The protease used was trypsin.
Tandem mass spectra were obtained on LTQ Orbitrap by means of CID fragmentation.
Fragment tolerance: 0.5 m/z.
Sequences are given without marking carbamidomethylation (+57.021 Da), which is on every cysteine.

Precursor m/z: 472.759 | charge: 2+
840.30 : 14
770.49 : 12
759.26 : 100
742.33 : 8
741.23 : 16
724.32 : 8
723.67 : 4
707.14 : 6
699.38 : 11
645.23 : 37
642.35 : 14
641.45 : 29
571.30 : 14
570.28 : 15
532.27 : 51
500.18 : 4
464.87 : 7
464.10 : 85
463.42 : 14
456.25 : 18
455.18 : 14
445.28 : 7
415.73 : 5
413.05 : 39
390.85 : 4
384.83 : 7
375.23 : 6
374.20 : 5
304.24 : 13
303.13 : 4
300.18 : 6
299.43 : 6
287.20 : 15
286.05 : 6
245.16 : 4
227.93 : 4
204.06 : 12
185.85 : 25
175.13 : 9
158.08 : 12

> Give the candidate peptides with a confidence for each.
NANISAAVGK
Probability correct: 0.90
Alternative assignments: none

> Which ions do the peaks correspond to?
158.08: a2, 185.85: b2, 204.06: y2, 286.05: y3-NH3, 300.18: b3, 303.13: y3, 374.20: y4, 413.05: b4, 415.73: y9 2+, 445.28: y5, 463.42: parent-H2O 2+, 500.18: b5, 532.27: y6, 645.23: y7, 724.32: b8-NH3, 741.23: b8, 742.33: b8 iso1, 759.26: y8

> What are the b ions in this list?
b2, b3, b4, b5 and b8.

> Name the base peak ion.
m/z 759.26: y8, the last 8 residues (NISAAVGK), charge 1+.

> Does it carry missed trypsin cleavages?
None.